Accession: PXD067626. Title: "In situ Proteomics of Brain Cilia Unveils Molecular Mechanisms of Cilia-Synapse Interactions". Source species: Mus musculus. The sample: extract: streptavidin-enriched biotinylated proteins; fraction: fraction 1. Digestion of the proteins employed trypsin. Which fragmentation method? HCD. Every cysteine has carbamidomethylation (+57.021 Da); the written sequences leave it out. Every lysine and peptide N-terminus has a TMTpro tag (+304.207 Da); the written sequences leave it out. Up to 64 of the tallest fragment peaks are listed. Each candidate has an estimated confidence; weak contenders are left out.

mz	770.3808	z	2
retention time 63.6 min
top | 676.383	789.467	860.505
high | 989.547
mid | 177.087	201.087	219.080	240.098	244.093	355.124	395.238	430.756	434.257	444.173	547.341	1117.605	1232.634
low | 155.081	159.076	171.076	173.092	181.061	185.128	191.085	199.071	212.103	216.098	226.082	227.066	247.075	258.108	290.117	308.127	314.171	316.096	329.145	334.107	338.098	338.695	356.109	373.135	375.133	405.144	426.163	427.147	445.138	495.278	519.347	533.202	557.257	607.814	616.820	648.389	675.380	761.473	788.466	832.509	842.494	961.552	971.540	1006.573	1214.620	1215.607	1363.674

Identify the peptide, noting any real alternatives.
EIEIAEQDMSA 99%

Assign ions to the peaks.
[(159.076, "y(2)-H2O"), (173.092, "int AE-CO"), (177.087, "y(2)"), (185.128, "int IA"), (191.085, "int MS-CO"), (201.087, "int AE"), (216.098, "int QD-CO"), (219.080, "int MS"), (240.098, "int EQ-H2O"), (244.093, "int QD"), (247.075, "int DM"), (258.108, "int EQ"), (290.117, "y(3)-H2O"), (308.127, "y(3)"), (314.171, "int EIA"), (316.096, "int DMS-H2O"), (329.145, "int AEQ"), (334.107, "int DMS"), (355.124, "int EQD-H2O"), (373.135, "int EQD"), (375.133, "int QDM"), (405.144, "y(4)-H2O"), (434.257, "b(1)"), (444.173, "int AEQD"), (519.347, "a(2)"), (533.202, "y(5)-H2O"), (547.341, "b(2)"), (648.389, "a(3)"), (676.383, "b(3)"), (761.473, "a(4)"), (789.467, "b(4)"), (832.509, "a(5)"), (842.494, "b(5)-H2O"), (860.505, "b(5)"), (961.552, "a(6)"), (971.540, "b(6)-H2O"), (989.547, "b(6)"), (1117.605, "b(7)"), (1214.620, "b(8)-H2O"), (1215.607, "b(8)-NH3"), (1232.634, "b(8)"), (1363.674, "b(9)")]